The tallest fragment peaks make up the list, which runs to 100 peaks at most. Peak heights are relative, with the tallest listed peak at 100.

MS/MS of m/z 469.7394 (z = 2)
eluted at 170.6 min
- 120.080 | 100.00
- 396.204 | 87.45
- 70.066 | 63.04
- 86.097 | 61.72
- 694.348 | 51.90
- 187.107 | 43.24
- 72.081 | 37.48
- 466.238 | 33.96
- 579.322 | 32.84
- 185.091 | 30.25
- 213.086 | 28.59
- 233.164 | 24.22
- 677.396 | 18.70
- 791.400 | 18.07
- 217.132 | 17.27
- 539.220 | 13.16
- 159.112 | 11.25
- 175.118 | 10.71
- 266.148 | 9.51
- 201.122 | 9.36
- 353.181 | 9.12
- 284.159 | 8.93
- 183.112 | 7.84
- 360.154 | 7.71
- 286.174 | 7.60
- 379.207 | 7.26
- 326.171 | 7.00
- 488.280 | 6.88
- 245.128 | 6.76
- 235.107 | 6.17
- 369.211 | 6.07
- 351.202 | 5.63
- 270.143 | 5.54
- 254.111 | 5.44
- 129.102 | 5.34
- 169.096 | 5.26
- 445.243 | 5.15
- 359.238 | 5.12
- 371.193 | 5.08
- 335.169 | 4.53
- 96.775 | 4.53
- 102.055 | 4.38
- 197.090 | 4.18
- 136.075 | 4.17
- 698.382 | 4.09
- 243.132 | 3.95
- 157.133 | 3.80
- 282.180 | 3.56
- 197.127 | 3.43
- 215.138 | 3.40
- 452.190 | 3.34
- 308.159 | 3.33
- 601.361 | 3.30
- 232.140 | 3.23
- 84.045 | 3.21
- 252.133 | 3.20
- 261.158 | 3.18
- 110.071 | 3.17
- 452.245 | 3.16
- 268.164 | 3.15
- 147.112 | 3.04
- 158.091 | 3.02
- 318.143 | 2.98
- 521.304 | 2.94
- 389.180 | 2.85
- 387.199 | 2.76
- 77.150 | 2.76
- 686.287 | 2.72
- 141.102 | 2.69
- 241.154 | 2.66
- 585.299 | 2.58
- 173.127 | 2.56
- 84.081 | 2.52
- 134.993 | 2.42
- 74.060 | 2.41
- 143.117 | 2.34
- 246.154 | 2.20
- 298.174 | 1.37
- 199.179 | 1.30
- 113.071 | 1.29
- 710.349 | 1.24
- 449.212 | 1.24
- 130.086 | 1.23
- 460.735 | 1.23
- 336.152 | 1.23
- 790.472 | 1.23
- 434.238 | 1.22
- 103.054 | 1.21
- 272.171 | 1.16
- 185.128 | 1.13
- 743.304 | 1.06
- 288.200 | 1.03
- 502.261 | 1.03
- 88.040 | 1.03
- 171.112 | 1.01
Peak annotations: y1 +R 175.118 | y2 +G 232.140 | y3 +F 379.207 | y4 +S 466.238 | y5 +I 579.322 | y6 +D 694.348 | y7 +P 791.400 | y7^2+ 396.204 | b2 +FP 245.128 | b3 +D 360.154 | y1-NH3 158.091 | y4-NH3 449.212 | y7-H2O^2+ 387.199 | a2 217.132 | precursor-H2O^2+ 460.735 | internal IS-CO 173.127 | internal IS-H2O 183.112 | internal PD-CO 185.091 | internal IS 201.122 | internal PD 213.086 | internal SF 235.107 | internal PDI 326.171 | imm. P 70.066 | imm. L/I 86.097 | imm. D 88.040 | imm. F 120.080
Candidate peptides:
1. FPDISFGR [99%]
Modified residues: none
Elemental formula: C44H63N11O12
Monoisotopic mass: 937.4658 Da
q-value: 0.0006

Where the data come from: The sample: organism: Synechococcus; treatment: cyanophage infection. Enzymatic digestion was performed using trypsin. The instrument was Q Exactive, and the fragmentation method was HCD.